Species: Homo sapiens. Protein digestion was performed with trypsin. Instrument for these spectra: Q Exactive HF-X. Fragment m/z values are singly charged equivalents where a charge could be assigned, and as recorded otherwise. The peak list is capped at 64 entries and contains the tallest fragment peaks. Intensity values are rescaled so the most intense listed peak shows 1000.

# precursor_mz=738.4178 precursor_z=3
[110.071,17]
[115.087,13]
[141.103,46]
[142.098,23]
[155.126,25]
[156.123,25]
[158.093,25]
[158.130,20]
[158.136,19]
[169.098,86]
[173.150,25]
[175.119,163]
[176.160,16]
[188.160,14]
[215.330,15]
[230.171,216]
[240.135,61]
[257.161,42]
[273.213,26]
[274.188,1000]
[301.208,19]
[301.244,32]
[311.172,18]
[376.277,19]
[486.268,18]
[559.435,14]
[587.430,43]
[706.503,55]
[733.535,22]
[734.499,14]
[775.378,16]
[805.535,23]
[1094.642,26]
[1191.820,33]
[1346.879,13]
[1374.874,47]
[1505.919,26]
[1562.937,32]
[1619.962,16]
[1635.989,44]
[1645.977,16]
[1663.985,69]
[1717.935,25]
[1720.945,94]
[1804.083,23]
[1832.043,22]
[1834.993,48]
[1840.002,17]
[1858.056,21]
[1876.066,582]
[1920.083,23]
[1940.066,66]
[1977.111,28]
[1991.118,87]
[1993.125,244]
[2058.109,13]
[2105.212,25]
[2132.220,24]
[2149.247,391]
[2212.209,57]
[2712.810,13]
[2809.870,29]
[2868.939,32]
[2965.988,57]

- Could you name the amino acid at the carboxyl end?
  Arginine (R).

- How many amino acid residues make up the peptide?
  It contains 13 residues.

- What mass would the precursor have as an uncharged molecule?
  Evaluating 3 × (m/z − 1.00728) gives 2212.232 Da.

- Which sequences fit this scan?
  (tmt)-K(tmt)FAM(ox)K(tmt)EMGTPDVR
Confidence: 95%

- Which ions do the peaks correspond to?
  274.188	y2
1876.066	b11-CH4SO
230.171	cleaved tag
175.119	y1
1663.985	b9-CH4SO
1940.066	b11
706.503	a2
1374.874	b6-CH4SO
587.430	b1
257.161	y2-NH3
1562.937	b8-CH4SO
1505.919	b7-CH4SO
158.093	y1-NH3
805.535	b3
486.268	y4
775.378	y7
559.435	a1
734.499	b2

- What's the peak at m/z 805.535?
  The peak at m/z 805.535 belongs to b3, i.e. the first 3 residues (KFA), charge 1+.

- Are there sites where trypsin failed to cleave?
  Cleavage was missed after K1 and K5, for a total of 2.

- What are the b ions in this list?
  b1, b2, b3 and b11.